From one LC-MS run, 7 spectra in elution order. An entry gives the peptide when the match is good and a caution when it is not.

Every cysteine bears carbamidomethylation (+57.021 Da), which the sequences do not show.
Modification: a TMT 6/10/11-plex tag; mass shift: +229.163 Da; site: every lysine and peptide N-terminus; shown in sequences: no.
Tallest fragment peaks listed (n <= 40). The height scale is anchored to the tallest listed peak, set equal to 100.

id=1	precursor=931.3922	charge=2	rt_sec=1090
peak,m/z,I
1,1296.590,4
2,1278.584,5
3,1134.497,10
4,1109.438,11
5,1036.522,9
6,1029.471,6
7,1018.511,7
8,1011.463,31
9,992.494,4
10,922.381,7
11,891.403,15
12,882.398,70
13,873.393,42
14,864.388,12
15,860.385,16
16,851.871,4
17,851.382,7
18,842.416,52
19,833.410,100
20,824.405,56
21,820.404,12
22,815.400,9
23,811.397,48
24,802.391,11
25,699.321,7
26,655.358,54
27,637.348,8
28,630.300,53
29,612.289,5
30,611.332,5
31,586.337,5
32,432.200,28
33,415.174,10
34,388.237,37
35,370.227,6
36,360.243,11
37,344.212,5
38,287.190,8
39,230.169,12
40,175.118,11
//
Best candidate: GTPTS[+79.9663]PSQS[+79.9663]PTPCR (0.95)
Precursor mass error: +0.9 ppm | Taxon: Danio rerio
Peak identities: {"y1": 175.118, "tag ion": 230.169, "b1": 287.190, "a2": 360.243, "b2-H2O": 370.227, "b2": 388.237, "y3-NH3": 415.174, "y3": 432.200, "b4": 586.337, "y5-H2O": 612.289, "y5": 630.300, "b5-H3PO4": 655.358, "y6-H3PO4": 699.321, "parent-H3PO4²⁺": 882.398, "parent-H2O²⁺": 922.381, "y9-H3PO4": 1011.463, "y9": 1109.438, "b9-H3PO4": 1134.497}

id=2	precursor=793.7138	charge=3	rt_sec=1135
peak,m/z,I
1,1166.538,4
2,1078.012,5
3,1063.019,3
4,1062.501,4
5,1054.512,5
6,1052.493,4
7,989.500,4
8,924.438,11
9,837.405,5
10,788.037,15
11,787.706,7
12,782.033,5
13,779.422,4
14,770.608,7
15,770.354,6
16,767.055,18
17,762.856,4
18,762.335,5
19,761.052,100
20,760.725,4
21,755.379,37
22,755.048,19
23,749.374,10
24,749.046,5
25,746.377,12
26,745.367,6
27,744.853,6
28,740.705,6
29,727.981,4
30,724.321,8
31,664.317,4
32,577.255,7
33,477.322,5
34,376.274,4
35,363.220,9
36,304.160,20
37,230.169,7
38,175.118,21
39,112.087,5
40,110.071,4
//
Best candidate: RRNS[+79.9663]TTSTNQSLFGSEER (0.80); RRNSTTS[+79.9663]TNQSLFGSEER (0.10)
Too few site-determining ions to place the modification firmly.
Taxon: Danio rerio
Peak identities for the leading candidate: {"imm. R-NH3": 112.087, "y1": 175.118, "tag ion": 230.169, "y2": 304.160, "b4-H3PO4²⁺": 363.220, "y5": 577.255, "b9²⁺": 664.317, "y6": 724.321, "parent-H3PO4³⁺": 761.052, "b11-H2O²⁺": 762.856, "b12-H3PO4²⁺": 779.422, "parent-H2O³⁺": 787.706, "parent-NH3³⁺": 788.037, "y7": 837.405, "y8": 924.438, "b16-H3PO4²⁺": 989.500, "y9": 1052.493, "y10": 1166.538}

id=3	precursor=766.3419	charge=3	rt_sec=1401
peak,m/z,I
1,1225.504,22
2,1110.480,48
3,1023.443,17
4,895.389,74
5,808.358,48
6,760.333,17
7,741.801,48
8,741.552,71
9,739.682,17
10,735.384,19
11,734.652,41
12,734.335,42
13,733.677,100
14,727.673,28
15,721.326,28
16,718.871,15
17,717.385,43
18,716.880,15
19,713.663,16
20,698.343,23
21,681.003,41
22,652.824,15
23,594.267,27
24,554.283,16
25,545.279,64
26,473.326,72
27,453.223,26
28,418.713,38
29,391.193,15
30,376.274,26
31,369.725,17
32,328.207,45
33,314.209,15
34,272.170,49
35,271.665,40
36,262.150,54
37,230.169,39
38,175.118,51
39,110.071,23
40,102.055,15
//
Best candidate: RSS[+79.9663]LTSMDSQSSGCLESR (0.70); RS[+79.9663]SLTSMDSQSSGCLESR (0.30)
Too few site-determining ions to place the modification firmly.
Taxon: Danio rerio
Peak identities for the leading candidate: {"imm. E": 102.055, "y1": 175.118, "tag ion": 230.169, "y2": 262.150, "b3-H3PO4²⁺": 271.665, "b4-H3PO4²⁺": 328.207, "y3": 391.193, "b5-H2O²⁺": 418.713, "b8-H3PO4²⁺": 545.279, "b8²⁺": 594.267, "b10-H3PO4²⁺": 652.824, "y6": 721.326, "parent-H3PO4³⁺": 733.677, "parent-H2O³⁺": 760.333, "y7": 808.358, "y8": 895.389, "y9": 1023.443, "y10": 1110.480, "y11": 1225.504}

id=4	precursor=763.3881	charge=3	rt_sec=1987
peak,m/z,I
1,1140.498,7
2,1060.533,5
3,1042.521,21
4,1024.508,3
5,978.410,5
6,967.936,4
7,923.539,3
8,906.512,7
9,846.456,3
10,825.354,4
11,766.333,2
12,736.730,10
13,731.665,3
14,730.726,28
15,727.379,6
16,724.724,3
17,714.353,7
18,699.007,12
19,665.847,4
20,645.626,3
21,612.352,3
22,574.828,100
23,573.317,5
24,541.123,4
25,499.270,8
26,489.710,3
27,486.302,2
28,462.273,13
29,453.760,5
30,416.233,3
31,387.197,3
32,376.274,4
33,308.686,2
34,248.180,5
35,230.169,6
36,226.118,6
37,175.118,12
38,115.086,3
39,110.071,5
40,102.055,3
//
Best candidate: GET[+79.9663]LDISDPQPPSRPLTR (0.90)
Precursor mass error: +0.5 ppm | Taxon: Danio rerio
Peak identities: {"imm. E": 102.055, "y1": 175.118, "int PQ": 226.118, "tag ion": 230.169, "b2": 416.233, "y8-NH3²⁺": 453.760, "y8²⁺": 462.273, "y4": 486.302, "b3-H3PO4": 499.270, "y10²⁺": 574.828, "b4-H3PO4": 612.352, "b5-H3PO4": 727.379, "parent-H3PO4³⁺": 730.726, "b5": 825.354, "y15²⁺": 846.456, "y8-NH3": 906.512, "y8": 923.539, "b8-H3PO4": 1042.521, "b8": 1140.498}

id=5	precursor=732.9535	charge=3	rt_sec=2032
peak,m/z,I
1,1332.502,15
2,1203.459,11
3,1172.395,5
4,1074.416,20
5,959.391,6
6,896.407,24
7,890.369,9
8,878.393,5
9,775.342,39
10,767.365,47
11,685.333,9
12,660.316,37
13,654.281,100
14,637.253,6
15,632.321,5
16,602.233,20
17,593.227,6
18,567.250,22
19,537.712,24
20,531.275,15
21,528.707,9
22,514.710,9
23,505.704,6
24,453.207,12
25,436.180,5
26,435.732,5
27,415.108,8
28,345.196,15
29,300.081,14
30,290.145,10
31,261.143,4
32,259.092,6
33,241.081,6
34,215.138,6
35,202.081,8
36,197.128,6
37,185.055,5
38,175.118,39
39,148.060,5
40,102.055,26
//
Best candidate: DWEDDS[+79.9663]DEEISNYDR (0.99)
Precursor mass error: +0.7 ppm | Taxon: Danio rerio
Peak identities: {"imm. E": 102.055, "y1": 175.118, "int SN": 202.081, "int EE-H2O": 241.081, "int EE": 259.092, "y2": 290.145, "b1": 345.196, "y3-NH3": 436.180, "y3": 453.207, "b2": 531.275, "y4": 567.250, "a3": 632.321, "y5-NH3": 637.253, "y5": 654.281, "b3": 660.316, "y6": 767.365, "b4": 775.342, "y7-H2O": 878.393, "b5": 890.369, "y7": 896.407, "b6-H3PO4": 959.391, "b7-H3PO4": 1074.416, "b7": 1172.395, "b8-H3PO4": 1203.459, "b9-H3PO4": 1332.502}

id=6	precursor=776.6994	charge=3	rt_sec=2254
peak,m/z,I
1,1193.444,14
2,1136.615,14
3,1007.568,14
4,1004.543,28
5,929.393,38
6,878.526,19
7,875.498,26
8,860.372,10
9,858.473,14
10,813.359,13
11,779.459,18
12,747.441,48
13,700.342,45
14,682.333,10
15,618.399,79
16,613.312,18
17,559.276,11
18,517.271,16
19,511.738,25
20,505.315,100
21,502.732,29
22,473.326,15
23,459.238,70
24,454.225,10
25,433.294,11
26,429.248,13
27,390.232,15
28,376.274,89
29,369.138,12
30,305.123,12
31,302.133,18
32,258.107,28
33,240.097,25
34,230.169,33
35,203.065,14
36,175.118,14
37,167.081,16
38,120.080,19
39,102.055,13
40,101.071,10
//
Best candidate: NDPGSCS[+79.9663]PSLEQELEK (0.95)
Precursor mass error: +0.2 ppm | Taxon: Danio rerio
Peak identities: {"imm. Q": 101.071, "imm. E": 102.055, "tag ion": 230.169, "int EQ-H2O": 240.097, "int EQ": 258.107, "y1": 376.274, "y5-H2O²⁺": 429.248, "b2": 459.238, "y2": 505.315, "b4": 613.312, "y3": 618.399, "b5-H2O": 682.333, "b5": 700.342, "y4": 747.441, "y5-NH3": 858.473, "b6": 860.372, "y5": 875.498, "b7-H3PO4": 929.393, "y6": 1004.543, "b9-H2O": 1193.444}

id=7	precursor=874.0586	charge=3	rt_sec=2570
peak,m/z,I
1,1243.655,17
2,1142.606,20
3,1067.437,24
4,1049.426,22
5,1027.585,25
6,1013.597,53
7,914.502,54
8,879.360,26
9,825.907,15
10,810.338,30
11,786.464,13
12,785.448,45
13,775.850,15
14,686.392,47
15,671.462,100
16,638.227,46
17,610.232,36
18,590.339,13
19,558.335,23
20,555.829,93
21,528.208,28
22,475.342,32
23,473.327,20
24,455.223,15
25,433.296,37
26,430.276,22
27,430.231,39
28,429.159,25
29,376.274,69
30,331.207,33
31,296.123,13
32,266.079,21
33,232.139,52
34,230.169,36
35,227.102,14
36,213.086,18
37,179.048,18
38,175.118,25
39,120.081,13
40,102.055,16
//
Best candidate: MS[+79.9663]PGQS[+79.9663]STPDTDLEVQQVVGR (0.50); MS[+79.9663]PGQSST[+79.9663]PDTDLEVQQVVGR (0.30); MS[+79.9663]PGQSS[+79.9663]TPDTDLEVQQVVGR (0.15)
Too few site-determining ions to place the modification firmly.
Taxon: Danio rerio
Peak identities for the leading candidate: {"imm. E": 102.055, "y1": 175.118, "int PD": 213.086, "tag ion": 230.169, "y2": 232.139, "y3": 331.207, "int PDTD": 429.159, "b2-H3PO4": 430.231, "y4": 430.276, "b2": 528.208, "y5": 558.335, "y6": 686.392, "b5": 810.338, "b6-H3PO4": 879.360, "y8": 914.502, "y9": 1027.585, "b8-H3PO4": 1067.437, "y10": 1142.606, "y11": 1243.655}

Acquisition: Origin (species): Danio rerio. Sample details: material: liver; extract: IMAC phosphopeptide enrichment; tmt mix: wild type and elovl6 knockout livers. Digest: trypsin. The instrument was Q Exactive Plus, and the fragmentation method was HCD.